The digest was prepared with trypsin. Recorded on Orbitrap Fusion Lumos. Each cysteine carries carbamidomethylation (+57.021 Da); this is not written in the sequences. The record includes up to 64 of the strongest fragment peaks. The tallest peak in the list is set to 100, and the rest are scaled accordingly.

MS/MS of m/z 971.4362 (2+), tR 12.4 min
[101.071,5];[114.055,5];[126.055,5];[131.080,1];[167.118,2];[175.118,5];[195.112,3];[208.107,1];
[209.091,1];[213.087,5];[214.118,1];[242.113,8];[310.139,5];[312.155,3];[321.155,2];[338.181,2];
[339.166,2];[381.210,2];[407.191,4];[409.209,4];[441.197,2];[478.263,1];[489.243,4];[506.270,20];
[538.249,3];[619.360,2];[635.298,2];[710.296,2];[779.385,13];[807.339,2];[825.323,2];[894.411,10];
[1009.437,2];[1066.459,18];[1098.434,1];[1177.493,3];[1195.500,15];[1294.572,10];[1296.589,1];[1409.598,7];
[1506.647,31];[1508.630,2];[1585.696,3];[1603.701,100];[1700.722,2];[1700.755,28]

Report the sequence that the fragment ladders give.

Neutral precursor mass: 1940.858 Da, from m/z 971.4362 at charge 2+.

Reading the y ions from the C-terminus, with water plus a proton (19.018) as the start:
y1 175.118: +156.100 = R
y2 338.181: +163.063 = Y
y4 506.270: +168.089 = perhaps A + P (order unknown)
y5 619.360: +113.090 = L/I
y6 779.385: +160.025 = C(+57.02)
y7 894.411: +115.026 = D
y8 1009.437: +115.026 = D
y9 1066.459: +57.022 = G
y10 1195.500: +129.041 = E
y11 1294.572: +99.072 = V
y12 1409.598: +115.026 = D
y13 1506.647: +97.049 = P
y14 1603.701: +97.054 = P
y15 1700.755: +97.054 = P
Taking the last y ion from MH+ leaves 241.11 = an unassigned stretch

Stepping through the b ions from the N-terminus, beginning from a proton (1.007):
b1 114.055: +113.048 = A with the terminal +42.01
b2 242.113: +128.058 = Q
b3 339.166: +97.053 = P

These singly charged ions give only part of the sequence: [+42.0106]-AQPPPDVEGDDCL<gap 168.089>YR. I and L are not distinguished.

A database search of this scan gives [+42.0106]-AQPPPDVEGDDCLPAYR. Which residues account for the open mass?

- PA: calculated 168.090, observed 168.089
Peptide mass: 1940.857 Da (calculated).

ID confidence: 99%
Identified fragments:
m/z 175.118: y1+
m/z 338.181: y2+
m/z 506.270: y4+
m/z 619.360: y5+
m/z 779.385: y6+
m/z 894.411: y7+
m/z 1009.437: y8+
m/z 1066.459: y9+
m/z 1195.500: y10+
m/z 1294.572: y11+
m/z 1409.598: y12+
m/z 1506.647: y13+
m/z 1603.701: y14+
m/z 1700.755: y15+
m/z 114.055: b1+
m/z 242.113: b2+
m/z 339.166: b3+
m/z 489.243: y4-NH3+
m/z 1177.493: y10-H2O+
m/z 1585.696: y14-H2O+
m/z 321.155: b3-H2O+
m/z 214.118: a2+
m/z 167.118: int(PP-CO)
m/z 195.112: int(PP)
m/z 213.087: int(PD)
m/z 310.139: int(PPD)
m/z 312.155: int(PDV)
m/z 407.191: int(PPPD)
m/z 409.209: int(PPDV)
m/z 441.197: int(PDVE)
m/z 538.249: int(PPDVE)
m/z 635.298: int(PPPDVE)
m/z 101.071: Q immonium